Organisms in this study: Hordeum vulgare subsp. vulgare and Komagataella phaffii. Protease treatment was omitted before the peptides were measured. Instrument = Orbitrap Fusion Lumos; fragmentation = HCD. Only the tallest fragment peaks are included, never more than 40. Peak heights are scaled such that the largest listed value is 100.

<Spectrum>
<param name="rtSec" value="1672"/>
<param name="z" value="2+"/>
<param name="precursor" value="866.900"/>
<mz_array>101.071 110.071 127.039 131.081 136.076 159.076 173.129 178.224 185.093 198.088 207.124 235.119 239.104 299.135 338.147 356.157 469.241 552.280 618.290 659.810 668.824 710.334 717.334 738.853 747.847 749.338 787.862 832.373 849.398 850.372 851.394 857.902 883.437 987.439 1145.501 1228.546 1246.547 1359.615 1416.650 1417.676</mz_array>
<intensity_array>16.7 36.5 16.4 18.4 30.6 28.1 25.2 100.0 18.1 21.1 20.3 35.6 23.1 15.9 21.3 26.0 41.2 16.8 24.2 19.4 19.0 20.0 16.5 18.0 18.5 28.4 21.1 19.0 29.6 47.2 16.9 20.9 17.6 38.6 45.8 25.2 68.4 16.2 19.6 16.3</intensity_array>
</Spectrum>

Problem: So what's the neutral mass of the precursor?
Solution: Applying (m/z − 1.00728) × 2 yields 1731.785 Da.

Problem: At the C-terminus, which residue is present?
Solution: The residue is glycine (G).

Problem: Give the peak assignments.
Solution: 239.104 -> y2; 850.372 -> y9; 987.439 -> y10; 1145.501 -> y12; 1246.547 -> y13; 1359.615 -> y14; 1416.650 -> y15; 787.862 -> y17++; 159.076 -> b2; 883.437 -> b10; 618.290 -> b14++; 668.824 -> b15++; 747.847 -> b17++; 832.373 -> y9-H2O; 1228.546 -> y13-H2O; 198.088 -> b3-H2O; 299.135 -> b4-H2O; 356.157 -> b5-H2O; 469.241 -> b6-H2O; 659.810 -> b15-H2O++; 710.334 -> b16-H2O++; 738.853 -> b17-H2O++; 131.081 -> a2; 857.902 -> precursor-H2O++; 110.071 -> imm. H; 136.076 -> imm. Y

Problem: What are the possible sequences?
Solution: GTGTGITGTHGTGHTTGYG
Confidence: 99%

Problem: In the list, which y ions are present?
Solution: y2, y9, y10, y12, y13, y14, y15 and y17.

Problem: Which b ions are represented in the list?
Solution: b2, b10, b14, b15 and b17.

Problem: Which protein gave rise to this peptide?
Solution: Dehydrin (Dhn6, Q0GA59, Hordeum vulgare), residues 233 to 251; number of other genes with the same peptide: 2.

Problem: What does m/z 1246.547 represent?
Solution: You are looking at y13 at m/z 1246.547, which corresponds to the last 13 residues (TGTHGTGHTTGYG), charge 1+.